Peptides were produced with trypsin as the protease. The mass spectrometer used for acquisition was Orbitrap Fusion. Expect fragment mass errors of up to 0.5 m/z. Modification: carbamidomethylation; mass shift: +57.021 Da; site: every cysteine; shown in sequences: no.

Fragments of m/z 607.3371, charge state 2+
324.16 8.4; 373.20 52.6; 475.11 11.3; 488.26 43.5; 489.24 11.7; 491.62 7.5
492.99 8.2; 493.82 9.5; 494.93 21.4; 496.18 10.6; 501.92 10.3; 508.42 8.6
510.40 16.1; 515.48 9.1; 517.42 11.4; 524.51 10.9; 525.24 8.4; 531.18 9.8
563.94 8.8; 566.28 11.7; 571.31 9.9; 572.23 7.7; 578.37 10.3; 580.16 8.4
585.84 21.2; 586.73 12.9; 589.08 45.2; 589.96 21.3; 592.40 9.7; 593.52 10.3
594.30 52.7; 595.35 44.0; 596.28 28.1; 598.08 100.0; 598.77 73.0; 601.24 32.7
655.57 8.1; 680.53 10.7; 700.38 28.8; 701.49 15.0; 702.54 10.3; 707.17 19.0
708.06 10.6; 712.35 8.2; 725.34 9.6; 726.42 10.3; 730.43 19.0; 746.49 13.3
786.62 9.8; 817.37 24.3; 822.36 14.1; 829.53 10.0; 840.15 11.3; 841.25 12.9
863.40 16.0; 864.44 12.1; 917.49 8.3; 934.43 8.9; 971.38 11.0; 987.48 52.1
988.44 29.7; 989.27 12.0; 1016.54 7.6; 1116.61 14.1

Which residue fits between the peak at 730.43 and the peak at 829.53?
The gap is 99.10, which matches valine (V), residue mass 99.07.

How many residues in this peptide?
A total of 11 residues.

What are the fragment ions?
y3 373.20, y5 601.24, y6 730.43, y7 829.53, y9 987.48, y10 1116.61, b7 712.35, b8 841.25, precursor-H2O²⁺ 598.08, y9 iso1 988.44

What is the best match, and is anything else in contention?
PEGTVEVELIK
Probability correct: 99%
Competing matches: none close

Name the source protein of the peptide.
C2 domain-containing protein (KP509_01G070400, A0A8T2VI06), residues 66 to 76 (not unique: other genes encoding it, 1).

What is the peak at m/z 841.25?
Ion: b8. m/z: 841.25. Corresponds to the first 8 residues (PEGTVEVE), charge 1+.

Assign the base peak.
m/z 598.08 represents precursor-H2O²⁺, namely the whole peptide after loss of water.